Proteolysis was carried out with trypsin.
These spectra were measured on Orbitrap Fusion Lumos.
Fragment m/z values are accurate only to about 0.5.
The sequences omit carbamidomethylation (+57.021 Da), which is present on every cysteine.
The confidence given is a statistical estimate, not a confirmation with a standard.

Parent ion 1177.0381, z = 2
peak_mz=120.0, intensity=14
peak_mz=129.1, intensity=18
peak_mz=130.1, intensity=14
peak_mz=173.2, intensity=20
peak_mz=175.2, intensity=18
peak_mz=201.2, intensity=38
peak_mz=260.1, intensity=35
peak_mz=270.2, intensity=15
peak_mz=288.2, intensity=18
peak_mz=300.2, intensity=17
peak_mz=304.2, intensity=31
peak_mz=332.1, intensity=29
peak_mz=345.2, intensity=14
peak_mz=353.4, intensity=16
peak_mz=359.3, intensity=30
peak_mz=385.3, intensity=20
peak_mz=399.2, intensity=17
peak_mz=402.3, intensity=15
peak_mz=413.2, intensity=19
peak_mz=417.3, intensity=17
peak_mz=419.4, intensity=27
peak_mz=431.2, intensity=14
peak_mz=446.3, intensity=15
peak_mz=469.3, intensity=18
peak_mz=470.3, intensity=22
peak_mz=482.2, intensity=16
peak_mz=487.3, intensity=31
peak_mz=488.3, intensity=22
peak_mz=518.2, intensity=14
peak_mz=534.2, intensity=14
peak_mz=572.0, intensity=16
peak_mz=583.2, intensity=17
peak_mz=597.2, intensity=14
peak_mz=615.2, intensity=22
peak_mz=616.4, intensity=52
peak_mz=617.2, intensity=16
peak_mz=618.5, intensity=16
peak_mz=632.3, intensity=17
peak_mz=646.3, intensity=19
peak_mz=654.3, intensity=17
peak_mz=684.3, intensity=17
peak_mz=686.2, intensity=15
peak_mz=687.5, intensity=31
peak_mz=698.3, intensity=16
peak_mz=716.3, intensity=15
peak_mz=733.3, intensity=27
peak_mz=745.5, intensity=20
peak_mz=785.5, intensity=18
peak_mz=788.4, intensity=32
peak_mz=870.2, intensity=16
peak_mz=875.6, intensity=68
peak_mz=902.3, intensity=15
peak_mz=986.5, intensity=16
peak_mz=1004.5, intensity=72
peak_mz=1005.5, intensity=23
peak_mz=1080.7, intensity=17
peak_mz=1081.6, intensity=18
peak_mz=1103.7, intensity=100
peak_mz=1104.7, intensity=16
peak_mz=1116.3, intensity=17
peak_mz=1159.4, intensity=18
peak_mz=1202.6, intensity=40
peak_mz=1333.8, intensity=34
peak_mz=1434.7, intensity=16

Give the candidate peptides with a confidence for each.
AESTDDNGETMVVESTAEQVLK [99%]

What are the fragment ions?
y10 at 1103.7, y9 at 1004.5, y8 at 875.6, y5 at 616.4, y11 at 1202.6, b2 at 201.2, y2 or a3 at 260.1, y12 at 1333.8, y7 at 788.4, y4 at 487.3, y6 at 687.5, y3 at 359.3, b7 at 733.3, y9 M+1 at 1005.5, y4-NH3 at 470.3, a2 at 173.2, y1-H2O at 129.1, b3 at 288.2, y4-H2O at 469.3, y10 M+1 at 1104.7, y13 at 1434.7, y9-H2O at 986.5, y5 M+1 at 617.2, b3-H2O at 270.2, b7-NH3 at 716.3, b9-NH3 at 902.3

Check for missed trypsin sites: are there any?
None.

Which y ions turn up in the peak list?
y3, y4, y5, y6, y7, y8, y9, y10, y11, y12 and y13.